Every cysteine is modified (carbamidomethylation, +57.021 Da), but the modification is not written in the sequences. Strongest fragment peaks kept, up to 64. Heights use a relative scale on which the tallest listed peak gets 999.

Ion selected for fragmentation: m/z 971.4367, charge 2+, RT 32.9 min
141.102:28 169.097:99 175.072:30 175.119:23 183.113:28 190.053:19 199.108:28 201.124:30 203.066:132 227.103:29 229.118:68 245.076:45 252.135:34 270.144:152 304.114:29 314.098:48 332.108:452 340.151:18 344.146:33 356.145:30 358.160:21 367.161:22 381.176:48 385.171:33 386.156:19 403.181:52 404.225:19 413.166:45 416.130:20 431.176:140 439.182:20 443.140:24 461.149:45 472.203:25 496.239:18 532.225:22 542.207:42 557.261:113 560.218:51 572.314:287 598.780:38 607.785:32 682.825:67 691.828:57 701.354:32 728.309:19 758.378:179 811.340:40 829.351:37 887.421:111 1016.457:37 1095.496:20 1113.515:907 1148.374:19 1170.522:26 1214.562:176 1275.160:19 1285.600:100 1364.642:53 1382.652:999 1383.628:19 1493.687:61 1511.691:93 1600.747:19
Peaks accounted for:
* 175.119 = y1 +R
* 404.225 = y3 +TQ
* 572.314 = y5 +PA
* 701.354 = y6 +E
* 758.378 = y7 +G
* 887.421 = y8 +E
* 1016.457 = y9 +E
* 1113.515 = y10 +P
* 557.261 = y10++
* 1214.562 = y11 +T
* 607.785 = y11++
* 1285.600 = y12 +A
* 1382.652 = y13 +P
* 691.828 = y13++
* 1511.691 = y14 +E
* 203.066 = b2 +SD
* 332.108 = b3 +E
* 431.176 = b4 +V
* 560.218 = b5 +E
* 728.309 = b7 +PA
* 829.351 = b8 +T
* 1095.496 = y10-H2O
* 598.780 = y11-H2O++
* 1364.642 = y13-H2O
* 682.825 = y13-H2O++
* 1493.687 = y14-H2O
* 314.098 = b3-H2O
* 413.166 = b4-H2O
* 542.207 = b5-H2O
* 811.340 = b8-H2O
* 175.072 = a2
* 304.114 = a3
* 403.181 = a4
* 532.225 = a5
* 141.102 = internal-PA-CO
* 169.097 = internal-PA
* 199.108 = internal-TP
* 201.124 = internal-EV-CO
* 227.103 = internal-EP
* 229.118 = internal-EV
* 245.076 = internal-DE
* 252.135 = internal-PAT-H2O
* 270.144 = internal-PAT
* 340.151 = internal-EVE-H2O
* 344.146 = internal-DEV
* 356.145 = internal-PEE
* 358.160 = internal-EVE
* 496.239 = internal-PATPE
Ranking:
1. SDEVEPATPEEGEPATQR | 0.99
Modifications: none
Molecular formula: C79H124N22O35
Monoisotopic mass: 1940.8599 Da
Precursor error: -0.6 ppm
Observed mass: 1940.859 Da
Order taken from the database: S1-D2, P14-A15, T16-Q17

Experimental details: The sample was taken from Homo sapiens. The sample: clinical group: histologically normal; time: adult; material: testis; extract: basic reversed-phase peptide fractionation; method: basic reversed-phase fractionation, LTQ Orbitrap Elite; fraction: 08. Fragmentation type: HCD.